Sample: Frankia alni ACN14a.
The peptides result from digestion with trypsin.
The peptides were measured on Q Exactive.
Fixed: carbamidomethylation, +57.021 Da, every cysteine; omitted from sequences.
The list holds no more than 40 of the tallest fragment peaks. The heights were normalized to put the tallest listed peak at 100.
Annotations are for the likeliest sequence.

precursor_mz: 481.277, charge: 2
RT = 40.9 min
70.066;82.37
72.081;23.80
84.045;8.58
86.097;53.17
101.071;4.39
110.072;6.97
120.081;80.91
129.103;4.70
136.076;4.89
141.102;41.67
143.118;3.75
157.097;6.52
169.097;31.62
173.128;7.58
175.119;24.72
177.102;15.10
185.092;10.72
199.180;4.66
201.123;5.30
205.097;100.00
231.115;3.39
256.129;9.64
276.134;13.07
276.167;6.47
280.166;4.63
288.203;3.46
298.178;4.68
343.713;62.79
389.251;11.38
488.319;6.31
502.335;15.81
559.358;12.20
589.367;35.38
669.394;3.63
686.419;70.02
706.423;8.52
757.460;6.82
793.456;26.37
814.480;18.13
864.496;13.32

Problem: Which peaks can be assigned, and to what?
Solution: 70.066: imm(P); 86.097: imm(L/I); 120.081: imm(F); 141.102: AP-28 internal; 157.097: PS-28 internal; 169.097: AP internal; 173.128: SL-28 internal; 175.119: y(1); 177.102: a(2); 185.092: PS internal; 201.123: SL internal; 205.097: b(2); 256.129: APS internal; 276.134: b(3); 276.167: y(2); 280.166: PSL-18 internal; 298.178: PSL internal; 343.713: y(6)(2+); 389.251: y(3); 502.335: y(4); 589.367: y(5); 669.394: y(6)-17; 686.419: y(6); 757.460: y(7); 814.480: y(8)

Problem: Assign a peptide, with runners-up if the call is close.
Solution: FGAPSLITR
Estimated probability: 99%

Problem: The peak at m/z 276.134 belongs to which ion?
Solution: The signal at m/z 276.134 is annotated b(3): the first 3 residues (FGA), charge 1+.

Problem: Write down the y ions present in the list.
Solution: y1, y2, y3, y4, y5, y6, y7 and y8.

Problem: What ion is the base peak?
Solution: m/z 205.097 = b(2); the first 2 residues (FG), charge 1+.